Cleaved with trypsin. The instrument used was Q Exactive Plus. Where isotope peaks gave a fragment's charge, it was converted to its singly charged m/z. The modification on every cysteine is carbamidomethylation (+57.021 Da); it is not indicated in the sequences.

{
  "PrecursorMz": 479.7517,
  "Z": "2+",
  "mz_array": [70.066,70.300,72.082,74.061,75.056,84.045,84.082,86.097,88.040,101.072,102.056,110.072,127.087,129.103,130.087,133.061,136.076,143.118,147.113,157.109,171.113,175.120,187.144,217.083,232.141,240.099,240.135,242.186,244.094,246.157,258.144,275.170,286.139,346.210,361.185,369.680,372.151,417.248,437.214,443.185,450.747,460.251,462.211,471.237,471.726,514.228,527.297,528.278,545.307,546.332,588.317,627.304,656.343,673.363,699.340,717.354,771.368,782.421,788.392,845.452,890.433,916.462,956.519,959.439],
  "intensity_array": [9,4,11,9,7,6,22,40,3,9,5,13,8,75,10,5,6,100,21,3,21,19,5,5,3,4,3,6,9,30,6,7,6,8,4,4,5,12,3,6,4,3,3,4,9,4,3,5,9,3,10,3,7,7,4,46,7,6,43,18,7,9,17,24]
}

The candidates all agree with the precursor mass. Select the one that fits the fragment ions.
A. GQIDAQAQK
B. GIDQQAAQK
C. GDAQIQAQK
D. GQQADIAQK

Chosen: B (GIDQQAAQK). The matched b and y ions number 4 for A, 9 for B, 5 for C and 3 for D.

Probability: 99%
Annotation:
84.05 → imm. Q-NH3
84.08 → imm. K-NH3
86.10 → imm. L/I
88.04 → imm. D
101.07 → imm. Q
129.10 → y1-H2O
130.09 → y1-NH3
143.12 → a2
147.11 → y1
171.11 → b2
258.14 → a3
275.17 → y2
286.14 → b3
346.21 → y3
372.15 → int(DQQ)
417.25 → y4
471.24 → precursor-NH3++
528.28 → y5-NH3
545.31 → y5
656.34 → y6-NH3
673.36 → y6
771.37 → y7-NH3
788.39 → y7